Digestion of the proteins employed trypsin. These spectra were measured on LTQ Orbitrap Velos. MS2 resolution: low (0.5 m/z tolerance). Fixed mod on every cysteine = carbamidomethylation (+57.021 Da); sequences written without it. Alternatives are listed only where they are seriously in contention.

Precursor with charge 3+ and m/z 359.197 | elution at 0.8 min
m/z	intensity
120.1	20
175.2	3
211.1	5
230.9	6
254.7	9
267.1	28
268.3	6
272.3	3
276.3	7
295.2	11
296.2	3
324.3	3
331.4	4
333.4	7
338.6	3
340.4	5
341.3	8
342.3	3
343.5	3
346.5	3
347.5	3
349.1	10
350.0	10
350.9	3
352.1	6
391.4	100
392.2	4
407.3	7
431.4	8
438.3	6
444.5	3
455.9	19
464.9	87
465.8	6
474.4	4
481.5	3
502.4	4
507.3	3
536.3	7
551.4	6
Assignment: FFTELYKK (confidence 99%)
Modified residues: none | Elemental formula: C54H78N10O13 | Monoisotopic mass: 1074.5750 Da | Bonds covered: 4 of 7 | Neutral mass: 1074.569 Da
Fragment annotation:
120.1	20	F immonium
175.2	3	none
211.1	5	none
230.9	6	none
254.7	9	none
267.1	28	a2
268.3	6	none
272.3	3	none
276.3	7	y4++
295.2	11	b2
296.2	3	none
324.3	3	none
331.4	4	none
333.4	7	none
338.6	3	none
340.4	5	none
341.3	8	none
342.3	3	none
343.5	3	none
346.5	3	none
347.5	3	none
349.1	10	none
350.0	10	none
350.9	3	none
352.1	6	none
391.4	100	y6++
392.2	4	none
407.3	7	none
431.4	8	none
438.3	6	y3
444.5	3	none
455.9	19	y7-H2O++
464.9	87	y7++
465.8	6	none
474.4	4	none
481.5	3	none
502.4	4	none
507.3	3	none
536.3	7	none
551.4	6	y4